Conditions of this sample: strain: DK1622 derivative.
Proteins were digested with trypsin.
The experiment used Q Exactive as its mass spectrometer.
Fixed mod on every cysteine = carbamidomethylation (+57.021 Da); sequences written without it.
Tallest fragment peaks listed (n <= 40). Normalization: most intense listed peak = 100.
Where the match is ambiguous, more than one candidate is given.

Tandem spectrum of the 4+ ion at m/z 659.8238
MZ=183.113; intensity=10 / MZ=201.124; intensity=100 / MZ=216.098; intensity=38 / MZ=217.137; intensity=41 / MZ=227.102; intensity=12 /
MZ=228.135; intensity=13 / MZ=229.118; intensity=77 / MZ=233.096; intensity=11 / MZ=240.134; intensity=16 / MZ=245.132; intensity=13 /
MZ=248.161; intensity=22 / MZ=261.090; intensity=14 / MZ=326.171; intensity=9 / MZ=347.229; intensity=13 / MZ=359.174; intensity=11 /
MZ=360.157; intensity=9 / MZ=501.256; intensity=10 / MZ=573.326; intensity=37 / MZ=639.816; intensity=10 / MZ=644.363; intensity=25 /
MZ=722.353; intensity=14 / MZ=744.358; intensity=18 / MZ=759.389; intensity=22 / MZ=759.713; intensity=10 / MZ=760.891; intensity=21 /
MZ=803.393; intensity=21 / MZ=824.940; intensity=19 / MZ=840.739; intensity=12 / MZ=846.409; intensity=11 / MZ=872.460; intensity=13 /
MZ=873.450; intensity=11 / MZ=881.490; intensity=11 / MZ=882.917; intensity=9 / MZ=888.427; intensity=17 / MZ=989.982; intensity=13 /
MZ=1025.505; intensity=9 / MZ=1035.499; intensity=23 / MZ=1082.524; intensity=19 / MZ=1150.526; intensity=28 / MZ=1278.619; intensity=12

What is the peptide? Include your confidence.
* VEMLNASKEDLQKDFEDAPEVTK (confidence 99%)

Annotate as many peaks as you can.
201.124 -> a2, 217.137 -> int(ML-CO), 227.102 -> int(PE), 228.135 -> int(LN), 229.118 -> b2, 233.096 -> int(EM-CO), 245.132 -> int(ML), 248.161 -> y2, 261.090 -> int(EM), 326.171 -> int(PEV), 347.229 -> y3, 359.174 -> int(MLN), 360.157 -> b3, 573.326 -> y5, 639.816 -> y11^2, 644.363 -> y6, 759.389 -> y7, 759.713 -> y20^3, 803.393 -> y21^3, 846.409 -> y22^3, 873.450 -> b8, 888.427 -> y8, 989.982 -> y17^2, 1025.505 -> y18^2, 1035.499 -> y9, 1082.524 -> y19^2, 1150.526 -> y10, 1278.619 -> y11

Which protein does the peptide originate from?
Type VI secretion protein (MXAN_4808, Q1D304), residues 116 to 138.